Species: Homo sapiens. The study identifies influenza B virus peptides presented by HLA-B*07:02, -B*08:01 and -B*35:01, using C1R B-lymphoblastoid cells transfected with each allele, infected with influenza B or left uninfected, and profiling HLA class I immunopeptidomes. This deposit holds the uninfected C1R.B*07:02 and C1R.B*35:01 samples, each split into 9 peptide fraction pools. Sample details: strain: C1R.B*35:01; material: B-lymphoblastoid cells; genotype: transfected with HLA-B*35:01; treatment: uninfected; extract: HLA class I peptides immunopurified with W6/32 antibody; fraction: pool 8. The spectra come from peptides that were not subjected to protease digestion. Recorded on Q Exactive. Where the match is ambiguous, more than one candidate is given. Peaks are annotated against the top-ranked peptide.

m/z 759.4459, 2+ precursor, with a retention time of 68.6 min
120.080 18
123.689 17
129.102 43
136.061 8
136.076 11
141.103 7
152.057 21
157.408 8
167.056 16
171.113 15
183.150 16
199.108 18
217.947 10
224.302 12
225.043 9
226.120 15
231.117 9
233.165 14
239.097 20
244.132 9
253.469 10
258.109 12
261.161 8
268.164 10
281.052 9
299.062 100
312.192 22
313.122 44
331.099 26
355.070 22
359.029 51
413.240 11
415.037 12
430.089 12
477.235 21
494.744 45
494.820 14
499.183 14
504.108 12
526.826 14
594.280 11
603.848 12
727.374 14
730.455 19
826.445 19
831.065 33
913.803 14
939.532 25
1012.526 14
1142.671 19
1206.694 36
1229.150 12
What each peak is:
- y4+, 477.235
- y6+, 727.374
- y7+, 826.445
- y8+, 939.532
- y11+, 1206.694
- y11++, 603.848
- b2+, 199.108
- b3+, 312.192
- y4-CH4SO+, 413.240
- a2+, 171.113
Peptide call: TPLPAVIVLHPLTM(ox)
Conf.: 0.85
Alternatives: anything else, probability 0.15
PTMs: oxidation on M14
Calculated monoisotopic mass: 1516.8687 Da
Error: +5.6 ppm
Share of listed intensity explained: 19%
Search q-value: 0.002
Species: Homo sapiens
Precursor neutral mass: 1516.877 Da